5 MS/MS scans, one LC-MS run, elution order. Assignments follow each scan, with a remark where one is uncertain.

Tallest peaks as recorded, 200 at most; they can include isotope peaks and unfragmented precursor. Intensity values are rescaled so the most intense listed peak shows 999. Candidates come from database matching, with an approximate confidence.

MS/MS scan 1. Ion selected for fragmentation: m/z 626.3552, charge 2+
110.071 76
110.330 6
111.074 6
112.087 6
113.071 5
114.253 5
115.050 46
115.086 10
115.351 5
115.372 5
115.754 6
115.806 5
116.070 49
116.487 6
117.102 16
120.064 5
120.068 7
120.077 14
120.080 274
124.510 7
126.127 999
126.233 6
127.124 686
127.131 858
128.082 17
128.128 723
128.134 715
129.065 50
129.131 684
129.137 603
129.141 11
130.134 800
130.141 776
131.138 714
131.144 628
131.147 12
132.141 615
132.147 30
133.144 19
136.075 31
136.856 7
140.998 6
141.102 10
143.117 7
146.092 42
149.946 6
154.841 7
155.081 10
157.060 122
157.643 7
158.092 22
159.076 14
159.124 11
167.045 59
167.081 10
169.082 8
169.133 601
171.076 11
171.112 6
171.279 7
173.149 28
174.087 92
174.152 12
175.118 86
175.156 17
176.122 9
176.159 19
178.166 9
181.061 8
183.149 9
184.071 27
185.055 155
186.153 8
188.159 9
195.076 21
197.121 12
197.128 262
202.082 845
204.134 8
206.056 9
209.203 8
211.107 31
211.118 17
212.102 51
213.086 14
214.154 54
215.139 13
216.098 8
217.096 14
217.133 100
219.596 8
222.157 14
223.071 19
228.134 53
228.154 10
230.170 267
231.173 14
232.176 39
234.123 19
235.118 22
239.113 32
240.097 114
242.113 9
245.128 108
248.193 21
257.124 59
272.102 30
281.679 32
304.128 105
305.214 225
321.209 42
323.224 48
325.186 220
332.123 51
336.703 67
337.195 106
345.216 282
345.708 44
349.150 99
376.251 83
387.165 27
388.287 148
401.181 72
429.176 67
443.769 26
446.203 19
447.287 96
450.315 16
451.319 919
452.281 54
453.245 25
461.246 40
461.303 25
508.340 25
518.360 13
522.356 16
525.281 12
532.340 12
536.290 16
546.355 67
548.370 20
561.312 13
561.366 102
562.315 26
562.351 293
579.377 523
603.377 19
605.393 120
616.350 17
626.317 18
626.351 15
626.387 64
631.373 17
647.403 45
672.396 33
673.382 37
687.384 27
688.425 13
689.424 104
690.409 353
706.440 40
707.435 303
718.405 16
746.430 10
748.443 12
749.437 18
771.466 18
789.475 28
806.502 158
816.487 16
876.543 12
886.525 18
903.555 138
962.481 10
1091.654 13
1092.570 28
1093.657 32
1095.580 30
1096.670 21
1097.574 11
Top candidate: SNFPVQQK(tmtpro)
Confidence: 99%
Share of listed intensity explained: 79%
Assigned peaks: 451.319 y1, 579.377 y2, 707.435 y3, 806.502 y4, 903.555 y5, 452.281 y5(2+), 202.082 b2, 349.150 b3, 446.203 b4, 561.366 y2-18, 562.351 y2-17, 689.424 y3-18, 690.409 y3-17, 789.475 y4-17, 886.525 y5-17, 443.769 y5-17(2+), 184.071 b2-18, 185.055 b2-17, 332.123 b3-17, 429.176 b4-17, 174.087 a2, 626.351 p(2+), 169.133 int(PV-28), 197.128 int(PV), 217.133 int(FP-28), 228.134 int(VQ), 245.128 int(FP), 257.124 int(QQ), 325.186 int(PVQ), 453.245 int(PVQQ), 120.080 immonium F, 305.214 whole tag, 126.127 tag reporter, 127.124 tag reporter, 127.131 tag reporter, 128.128 tag reporter, 128.134 tag reporter, 129.131 tag reporter, 129.137 tag reporter, 129.141 tag reporter, 130.134 tag reporter, 130.141 tag reporter, 131.138 tag reporter, 131.144 tag reporter, 131.147 tag reporter, 132.141 tag reporter, 132.147 tag reporter, 133.144 tag reporter

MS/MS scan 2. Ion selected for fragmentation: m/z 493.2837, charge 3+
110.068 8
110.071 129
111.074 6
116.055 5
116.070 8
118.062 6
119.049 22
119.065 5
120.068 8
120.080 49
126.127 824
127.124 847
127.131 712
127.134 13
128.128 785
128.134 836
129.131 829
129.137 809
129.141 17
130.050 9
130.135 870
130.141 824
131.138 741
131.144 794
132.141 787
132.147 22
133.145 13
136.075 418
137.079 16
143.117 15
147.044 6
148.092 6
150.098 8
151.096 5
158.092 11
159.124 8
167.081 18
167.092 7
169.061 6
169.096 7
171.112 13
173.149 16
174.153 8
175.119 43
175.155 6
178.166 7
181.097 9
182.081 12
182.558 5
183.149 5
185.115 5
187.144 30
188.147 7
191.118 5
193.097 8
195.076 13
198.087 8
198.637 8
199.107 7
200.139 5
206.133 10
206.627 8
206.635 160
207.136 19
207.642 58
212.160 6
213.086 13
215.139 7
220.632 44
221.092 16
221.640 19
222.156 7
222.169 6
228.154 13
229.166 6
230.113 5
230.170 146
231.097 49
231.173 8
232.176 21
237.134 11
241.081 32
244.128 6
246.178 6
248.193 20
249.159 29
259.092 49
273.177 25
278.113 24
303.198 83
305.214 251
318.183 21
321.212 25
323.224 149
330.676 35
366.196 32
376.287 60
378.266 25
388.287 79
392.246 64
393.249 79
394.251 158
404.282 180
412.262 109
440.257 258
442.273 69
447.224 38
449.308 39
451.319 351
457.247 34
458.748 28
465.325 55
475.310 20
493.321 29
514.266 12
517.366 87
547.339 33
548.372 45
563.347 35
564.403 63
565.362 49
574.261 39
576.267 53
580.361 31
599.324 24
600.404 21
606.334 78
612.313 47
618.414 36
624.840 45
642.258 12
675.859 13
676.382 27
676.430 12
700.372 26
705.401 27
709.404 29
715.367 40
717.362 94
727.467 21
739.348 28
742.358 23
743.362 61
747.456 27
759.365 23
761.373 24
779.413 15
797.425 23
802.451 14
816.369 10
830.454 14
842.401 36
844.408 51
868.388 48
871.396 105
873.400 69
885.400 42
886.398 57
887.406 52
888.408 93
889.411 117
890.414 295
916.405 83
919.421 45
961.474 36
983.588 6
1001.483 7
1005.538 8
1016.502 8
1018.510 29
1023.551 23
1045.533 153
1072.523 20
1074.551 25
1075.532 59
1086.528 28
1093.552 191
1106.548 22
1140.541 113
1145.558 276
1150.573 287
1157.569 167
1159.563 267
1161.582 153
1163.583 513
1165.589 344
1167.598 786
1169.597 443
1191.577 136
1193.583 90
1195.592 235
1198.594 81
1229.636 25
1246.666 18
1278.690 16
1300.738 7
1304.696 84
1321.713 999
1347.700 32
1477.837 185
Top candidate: (tmtpro)-VITEEEK(tmtpro) with a sodium ion in place of a proton (+21.982 Da) (unlocalised)
Confidence: 40%
Assigned peaks: 451.319 y1, 580.361 y2, 366.196 y3(2+), 961.474 y5, 1074.551 y6, 404.282 b1, 517.366 b2, 618.414 b3, 747.456 b4, 600.404 b3-18, 376.287 a1, 1477.837 p, 305.214 whole tag, 126.127 tag reporter, 127.124 tag reporter, 127.131 tag reporter, 127.134 tag reporter, 128.128 tag reporter, 128.134 tag reporter, 129.131 tag reporter, 129.137 tag reporter, 129.141 tag reporter, 130.135 tag reporter, 130.141 tag reporter, 131.138 tag reporter, 131.144 tag reporter, 132.141 tag reporter, 132.147 tag reporter, 133.145 tag reporter

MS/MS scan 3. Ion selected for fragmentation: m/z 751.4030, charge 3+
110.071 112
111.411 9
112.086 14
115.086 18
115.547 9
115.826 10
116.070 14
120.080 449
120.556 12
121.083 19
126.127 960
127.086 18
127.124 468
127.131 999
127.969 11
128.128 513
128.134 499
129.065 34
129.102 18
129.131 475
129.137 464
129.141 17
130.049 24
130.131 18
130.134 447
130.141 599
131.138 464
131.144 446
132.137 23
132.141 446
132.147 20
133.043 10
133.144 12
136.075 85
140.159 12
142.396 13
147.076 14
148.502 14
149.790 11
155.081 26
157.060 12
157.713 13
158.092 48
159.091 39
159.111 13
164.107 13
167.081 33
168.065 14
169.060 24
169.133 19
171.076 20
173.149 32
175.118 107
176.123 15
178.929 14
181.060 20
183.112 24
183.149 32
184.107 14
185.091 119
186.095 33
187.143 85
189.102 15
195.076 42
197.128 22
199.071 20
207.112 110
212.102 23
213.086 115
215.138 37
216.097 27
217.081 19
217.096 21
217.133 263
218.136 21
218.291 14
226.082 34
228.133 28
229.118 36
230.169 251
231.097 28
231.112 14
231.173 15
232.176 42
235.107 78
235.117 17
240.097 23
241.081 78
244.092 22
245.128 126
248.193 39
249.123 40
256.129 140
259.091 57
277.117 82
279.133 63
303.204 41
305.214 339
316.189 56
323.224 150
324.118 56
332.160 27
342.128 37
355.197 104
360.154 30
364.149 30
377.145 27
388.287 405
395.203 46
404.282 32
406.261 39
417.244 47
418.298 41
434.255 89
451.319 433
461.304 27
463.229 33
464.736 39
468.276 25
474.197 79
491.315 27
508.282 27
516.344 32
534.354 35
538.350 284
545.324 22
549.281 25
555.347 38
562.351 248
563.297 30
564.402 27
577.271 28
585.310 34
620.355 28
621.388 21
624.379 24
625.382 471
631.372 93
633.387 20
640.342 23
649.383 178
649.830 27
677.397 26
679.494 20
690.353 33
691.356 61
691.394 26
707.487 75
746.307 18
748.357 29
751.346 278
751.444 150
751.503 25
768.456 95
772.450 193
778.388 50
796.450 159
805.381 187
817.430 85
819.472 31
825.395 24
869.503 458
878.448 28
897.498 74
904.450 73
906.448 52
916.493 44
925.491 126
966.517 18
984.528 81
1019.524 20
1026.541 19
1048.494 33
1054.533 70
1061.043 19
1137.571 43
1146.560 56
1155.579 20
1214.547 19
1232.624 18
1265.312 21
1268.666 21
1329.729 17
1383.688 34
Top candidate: K(tmtpro)ESFEETLDPFSSK(tmtpro)
Confidence: 99%
Share of listed intensity explained: 63%
Assigned peaks: 451.319 y1, 538.350 y2, 625.382 y3, 772.450 y4, 869.503 y5, 984.528 y6, 562.351 b2, 649.383 b3, 796.450 b4, 925.491 b5, 1054.533 b6, 1155.579 b7, 1268.666 b8, 1383.688 b9, 966.517 y6-18, 545.324 b2-17, 631.372 b3-18, 316.189 b3-18(2+), 1137.571 b7-18, 534.354 a2, 621.388 a3, 768.456 a4, 897.498 a5, 1026.541 a6, 332.160 int(PFS), 360.154 int(DPF), 364.149 int(ESF), 120.080 immonium F, 305.214 whole tag, 126.127 tag reporter, 127.124 tag reporter, 127.131 tag reporter, 128.128 tag reporter, 128.134 tag reporter, 129.131 tag reporter, 129.137 tag reporter, 129.141 tag reporter, 130.131 tag reporter, 130.134 tag reporter, 130.141 tag reporter, 131.138 tag reporter, 131.144 tag reporter, 132.137 tag reporter, 132.141 tag reporter, 132.147 tag reporter, 133.144 tag reporter, 121.083 immonium F+i

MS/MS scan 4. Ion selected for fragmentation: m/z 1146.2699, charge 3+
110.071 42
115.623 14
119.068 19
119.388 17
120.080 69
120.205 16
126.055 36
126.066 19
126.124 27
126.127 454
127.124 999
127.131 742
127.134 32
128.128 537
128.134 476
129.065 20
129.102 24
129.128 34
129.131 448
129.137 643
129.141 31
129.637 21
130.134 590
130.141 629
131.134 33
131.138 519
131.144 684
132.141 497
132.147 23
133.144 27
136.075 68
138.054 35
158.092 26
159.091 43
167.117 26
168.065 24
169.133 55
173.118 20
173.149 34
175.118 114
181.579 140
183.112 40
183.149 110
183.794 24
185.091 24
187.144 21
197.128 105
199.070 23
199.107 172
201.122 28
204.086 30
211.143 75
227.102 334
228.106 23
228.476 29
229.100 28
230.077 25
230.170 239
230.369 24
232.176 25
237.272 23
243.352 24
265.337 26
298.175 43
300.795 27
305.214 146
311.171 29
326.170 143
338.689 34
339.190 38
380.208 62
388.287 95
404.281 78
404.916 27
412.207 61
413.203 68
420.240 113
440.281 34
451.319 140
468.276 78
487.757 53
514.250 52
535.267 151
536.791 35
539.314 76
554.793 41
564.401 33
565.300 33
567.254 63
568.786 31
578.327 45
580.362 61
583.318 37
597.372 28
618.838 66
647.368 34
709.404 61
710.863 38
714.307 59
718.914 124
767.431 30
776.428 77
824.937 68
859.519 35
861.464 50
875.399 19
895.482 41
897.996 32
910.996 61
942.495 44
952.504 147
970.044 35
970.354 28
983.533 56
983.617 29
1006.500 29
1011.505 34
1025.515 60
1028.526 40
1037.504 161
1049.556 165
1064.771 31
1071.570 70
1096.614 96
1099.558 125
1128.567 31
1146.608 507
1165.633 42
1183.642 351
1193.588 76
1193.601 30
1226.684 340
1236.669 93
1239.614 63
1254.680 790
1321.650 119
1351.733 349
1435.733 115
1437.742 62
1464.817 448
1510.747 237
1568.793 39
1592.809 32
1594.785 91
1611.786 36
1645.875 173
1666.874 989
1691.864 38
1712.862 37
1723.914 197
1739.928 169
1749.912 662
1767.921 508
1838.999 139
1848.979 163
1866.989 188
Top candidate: (tmtpro)-YAHM(ox)VDVGQVGVNVPIPVPLPMFSFTGSR selected as M+2
Confidence: 80%
Could also be: (tmtpro)-YAHM(ox)VDVGQVGVN(deam)VPIPVPLPMFSFTGSR selected as M+1 (confidence 5%)
Assigned peaks (best match): 175.118 y1, 1239.614 y11, 1435.733 y13, 1645.875 y15, 468.276 b1, 539.314 b2, 338.689 b3(2+), 412.207 b4(2+), 1037.504 b6, 568.786 b7(2+), 1193.601 b8, 1321.650 b9, 710.863 b10(2+), 158.092 y1-17, 440.281 a1, 110.071 immonium H, 120.080 immonium F, 136.075 immonium Y, 305.214 whole tag, 126.124 tag reporter, 126.127 tag reporter, 127.124 tag reporter, 127.131 tag reporter, 127.134 tag reporter, 128.128 tag reporter, 128.134 tag reporter, 129.128 tag reporter, 129.131 tag reporter, 129.137 tag reporter, 129.141 tag reporter, 130.134 tag reporter, 130.141 tag reporter, 131.134 tag reporter, 131.138 tag reporter, 131.144 tag reporter, 132.141 tag reporter, 132.147 tag reporter, 133.144 tag reporter, 339.190 b3(2+)+i

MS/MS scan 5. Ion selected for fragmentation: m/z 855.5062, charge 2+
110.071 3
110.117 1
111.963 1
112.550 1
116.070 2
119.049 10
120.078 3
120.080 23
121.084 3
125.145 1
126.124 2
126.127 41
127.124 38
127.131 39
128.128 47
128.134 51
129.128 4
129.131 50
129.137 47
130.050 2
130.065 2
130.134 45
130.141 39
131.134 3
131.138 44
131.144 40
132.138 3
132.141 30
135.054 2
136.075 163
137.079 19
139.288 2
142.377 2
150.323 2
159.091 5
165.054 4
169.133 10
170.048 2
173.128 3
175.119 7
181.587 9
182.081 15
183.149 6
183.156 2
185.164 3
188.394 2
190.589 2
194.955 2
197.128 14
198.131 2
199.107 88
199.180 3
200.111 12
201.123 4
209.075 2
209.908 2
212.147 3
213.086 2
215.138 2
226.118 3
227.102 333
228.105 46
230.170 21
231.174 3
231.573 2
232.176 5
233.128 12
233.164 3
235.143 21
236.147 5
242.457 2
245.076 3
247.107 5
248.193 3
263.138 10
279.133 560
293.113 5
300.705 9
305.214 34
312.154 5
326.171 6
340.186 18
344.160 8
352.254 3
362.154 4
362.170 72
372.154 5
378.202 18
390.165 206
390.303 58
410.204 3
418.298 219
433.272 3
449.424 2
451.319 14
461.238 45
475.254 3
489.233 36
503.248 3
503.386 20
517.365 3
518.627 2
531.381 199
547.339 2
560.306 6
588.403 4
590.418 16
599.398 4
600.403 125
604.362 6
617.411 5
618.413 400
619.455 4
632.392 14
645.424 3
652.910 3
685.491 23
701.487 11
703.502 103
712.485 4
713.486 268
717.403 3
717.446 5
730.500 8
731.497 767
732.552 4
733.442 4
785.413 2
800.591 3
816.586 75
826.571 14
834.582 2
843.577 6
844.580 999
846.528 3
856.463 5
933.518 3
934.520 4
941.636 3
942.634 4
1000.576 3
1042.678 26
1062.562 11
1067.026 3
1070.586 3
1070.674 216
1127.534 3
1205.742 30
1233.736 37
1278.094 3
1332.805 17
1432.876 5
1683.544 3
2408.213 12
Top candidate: (tmtpro)-LLSLLPEYVVPY
Confidence: 99%
Share of listed intensity explained: 91%
Assigned peaks: 182.081 y1, 279.133 y2, 378.202 y3, 418.298 b1, 531.381 b2, 618.413 b3, 731.497 b4, 844.580 b5, 941.636 b6, 1070.674 b7, 1233.736 b8, 1332.805 b9, 600.403 b3-18, 713.486 b4-18, 826.571 b5-18, 390.303 a1, 503.386 a2, 590.418 a3, 703.502 a4, 816.586 a5, 1042.678 a7, 1205.742 a8, 169.133 int(VP-28), 173.128 int(LS-28), 197.128 int(VP), 199.107 int(PE-28), 201.123 int(LS), 227.102 int(PE), 235.143 int(YV-28), 263.138 int(YV), 293.113 int(EY), 340.186 int(LPE), 372.154 int(PEY-18), 390.165 int(PEY), 489.233 int(PEYV), 503.248 int(LPEY), 136.075 immonium Y, 305.214 whole tag, 126.124 tag reporter, 126.127 tag reporter, 127.124 tag reporter, 127.131 tag reporter, 128.128 tag reporter, 128.134 tag reporter, 129.128 tag reporter, 129.131 tag reporter, 129.137 tag reporter, 130.134 tag reporter, 130.141 tag reporter, 131.134 tag reporter, 131.138 tag reporter, 131.144 tag reporter, 132.138 tag reporter, 132.141 tag reporter, 137.079 immonium Y+i, 198.131 int(VP)+i, 200.111 int(PE-28)+i, 228.105 int(PE)+i, 236.147 int(YV-28)+i

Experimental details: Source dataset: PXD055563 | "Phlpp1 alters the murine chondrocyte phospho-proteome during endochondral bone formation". Sample origin: Mus musculus. Sample conditions: material: chondrocytes; extract: total protein (unenriched); fraction: 10. Digested with trypsin. The mass spectrometer used for acquisition was Orbitrap Fusion Lumos.